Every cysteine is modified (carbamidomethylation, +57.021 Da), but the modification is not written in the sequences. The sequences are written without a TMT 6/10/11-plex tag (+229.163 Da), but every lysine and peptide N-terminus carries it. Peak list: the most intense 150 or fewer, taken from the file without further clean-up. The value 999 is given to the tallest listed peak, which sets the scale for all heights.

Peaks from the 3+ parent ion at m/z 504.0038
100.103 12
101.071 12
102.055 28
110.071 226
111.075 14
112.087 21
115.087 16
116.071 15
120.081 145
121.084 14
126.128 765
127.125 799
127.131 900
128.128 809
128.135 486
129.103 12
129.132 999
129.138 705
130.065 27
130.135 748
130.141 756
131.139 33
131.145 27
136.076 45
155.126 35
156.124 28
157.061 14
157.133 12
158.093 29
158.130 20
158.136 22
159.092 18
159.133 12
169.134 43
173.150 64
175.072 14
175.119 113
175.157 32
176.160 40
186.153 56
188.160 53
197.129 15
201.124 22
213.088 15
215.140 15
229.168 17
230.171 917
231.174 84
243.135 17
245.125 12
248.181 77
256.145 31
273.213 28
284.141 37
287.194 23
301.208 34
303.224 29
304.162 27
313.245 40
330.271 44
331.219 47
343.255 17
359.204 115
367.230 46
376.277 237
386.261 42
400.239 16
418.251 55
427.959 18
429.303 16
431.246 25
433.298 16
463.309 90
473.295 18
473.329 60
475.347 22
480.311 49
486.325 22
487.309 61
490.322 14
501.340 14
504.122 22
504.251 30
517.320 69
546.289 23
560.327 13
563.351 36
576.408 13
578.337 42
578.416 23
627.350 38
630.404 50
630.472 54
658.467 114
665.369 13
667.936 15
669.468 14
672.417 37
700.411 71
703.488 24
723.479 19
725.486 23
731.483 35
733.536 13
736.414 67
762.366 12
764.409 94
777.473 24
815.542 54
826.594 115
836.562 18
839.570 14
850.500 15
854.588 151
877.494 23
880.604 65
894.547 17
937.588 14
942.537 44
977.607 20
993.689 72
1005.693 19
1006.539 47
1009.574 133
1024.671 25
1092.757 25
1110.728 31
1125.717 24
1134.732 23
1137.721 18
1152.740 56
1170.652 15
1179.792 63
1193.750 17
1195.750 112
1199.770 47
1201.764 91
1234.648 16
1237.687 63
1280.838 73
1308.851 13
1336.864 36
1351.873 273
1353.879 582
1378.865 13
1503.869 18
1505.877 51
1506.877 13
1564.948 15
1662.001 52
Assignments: 376.277 is y1 +K | 733.536 is y2 +K | 880.604 is y3 +F | 993.689 is y4 +L | 1092.757 is y5 +V | 1179.792 is y6 +S | 331.219 is b1 +T | 418.251 is b2 +S | 517.320 is b3 +V | 630.404 is b4 +L | 777.473 is b5 +F | 1134.732 is b6 +K | 400.239 is b2-H2O | 303.224 is a1 | 120.081 is immonium F | 230.171 is tag ion | 126.128 is reporter ion | 127.125 is reporter ion | 127.131 is reporter ion | 128.128 is reporter ion | 128.135 is reporter ion | 129.132 is reporter ion | 129.138 is reporter ion | 130.135 is reporter ion | 130.141 is reporter ion | 131.139 is reporter ion | 131.145 is reporter ion | 121.084 is immonium F M+1 | 231.174 is tag ion M+1
Best candidate: TSVLFKK
Match confidence: probable, 90%
Modifications: only the fixed ones
Precursor mass error: -0.2 ppm
Matched intensity: 63%
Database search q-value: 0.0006
Precursor neutral mass: 1508.990 Da
Residues the ladder does not order: none

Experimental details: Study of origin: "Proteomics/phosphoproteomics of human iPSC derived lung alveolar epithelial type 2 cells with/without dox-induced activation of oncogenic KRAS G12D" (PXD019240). The sample was prepared from Homo sapiens. Conditions of this sample: strain: iPSC line with NKX2-1 GFP and SFTPC tdTomato reporters; material: iPSC-derived alveolar epithelial type 2 cells; genotype: doxycycline-inducible KRAS G12D in AAVS1; extract: whole proteome; tmt mix: doxycycline vs vehicle. Protein digestion was performed with trypsin. Instrument: Q Exactive HF-X. Processing: isotope clusters collapsed and converted to charge 1; other peaks left as measured.